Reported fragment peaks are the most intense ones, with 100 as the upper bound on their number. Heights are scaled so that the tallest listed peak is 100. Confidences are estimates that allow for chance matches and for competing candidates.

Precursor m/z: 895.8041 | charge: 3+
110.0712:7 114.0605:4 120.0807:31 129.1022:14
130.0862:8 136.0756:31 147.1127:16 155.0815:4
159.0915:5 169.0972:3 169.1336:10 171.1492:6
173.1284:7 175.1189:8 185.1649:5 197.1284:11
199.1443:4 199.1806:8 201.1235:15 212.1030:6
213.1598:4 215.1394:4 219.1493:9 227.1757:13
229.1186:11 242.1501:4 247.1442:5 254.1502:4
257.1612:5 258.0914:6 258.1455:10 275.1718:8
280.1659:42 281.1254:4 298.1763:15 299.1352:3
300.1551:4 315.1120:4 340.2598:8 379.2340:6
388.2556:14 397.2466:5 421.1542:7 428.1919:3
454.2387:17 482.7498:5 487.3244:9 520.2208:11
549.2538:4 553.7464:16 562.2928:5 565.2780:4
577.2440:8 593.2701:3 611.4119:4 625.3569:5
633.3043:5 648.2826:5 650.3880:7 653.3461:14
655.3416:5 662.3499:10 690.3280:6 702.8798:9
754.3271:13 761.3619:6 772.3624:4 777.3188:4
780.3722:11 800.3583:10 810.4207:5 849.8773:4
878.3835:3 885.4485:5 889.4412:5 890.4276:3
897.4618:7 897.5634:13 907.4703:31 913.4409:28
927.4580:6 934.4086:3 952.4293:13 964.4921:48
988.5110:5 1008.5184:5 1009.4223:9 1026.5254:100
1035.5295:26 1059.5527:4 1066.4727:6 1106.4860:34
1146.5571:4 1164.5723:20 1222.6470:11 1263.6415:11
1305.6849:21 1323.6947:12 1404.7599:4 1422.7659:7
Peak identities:
  147.1127 y1
  275.1718 y2
  388.2556 y3
  487.3244 y4
  650.3880 y5
  810.4207 y6
  907.4703 y7
  454.2387 y7(2+)
  964.4921 y8
  482.7498 y8(2+)
  1035.5295 y9
  1164.5723 y10
  1263.6415 y11
  247.1442 b2
  800.3583 b7
  913.4409 b8
  1026.5254 b9
  562.2928 b10(2+)
  1222.6470 b11
  1323.6947 b12
  662.3499 b12(2+)
  1422.7659 b13
  129.1022 y1-H2O
  130.0862 y1-NH3
  257.1612 y2-H2O
  258.1455 y2-NH3
  1146.5571 y10-H2O
  1008.5184 b9-H2O
  1305.6849 b12-H2O
  653.3461 b12-H2O(2+)
  1404.7599 b13-H2O
  702.8798 b13-H2O(2+)
  219.1493 a2
  772.3624 a7
  885.4485 a8
  155.0815 GP internal
  169.1336 PV-CO internal
  171.1492 VV-CO internal
  173.1284 VT-CO internal
  185.1649 VI-CO internal
  197.1284 PV internal
  199.1443 VV internal
  199.1806 LI-CO internal
  201.1235 VT internal
  213.1598 VI internal
  227.1757 LI internal
  229.1186 VE internal
  242.1501 IQ internal
  258.0914 PC[Carbamidomethyl] internal
  280.1659 PVT-H2O internal
  298.1763 PVT internal
  300.1551 VEA internal
  315.1120 GPC[Carbamidomethyl] internal
  397.2466 PVTV internal
  421.1542 PC[Carbamidomethyl]Y internal
  520.2208 PC[Carbamidomethyl]YV internal
  625.3569 PVTVVE internal
  633.3043 PC[Carbamidomethyl]YVI internal
  761.3619 PC[Carbamidomethyl]YVIQ internal
  110.0712 H immonium
  120.0807 F immonium
  136.0756 Y immonium
Likeliest peptide: VFTEEGHLIPVTVVEAGPC[Carbamidomethyl]YVIQK, probability 0.99
Share of listed intensity explained: 75%
Bonds covered: 18 of 23
Observed mass: 2684.390 Da
Specificity: one end was not made by the enzyme
Order not fixed by the main ion series: V1-F2, T3-H7

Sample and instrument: Enzyme used for proteolysis: trypsin. Measured on Orbitrap Exploris 480 (HCD).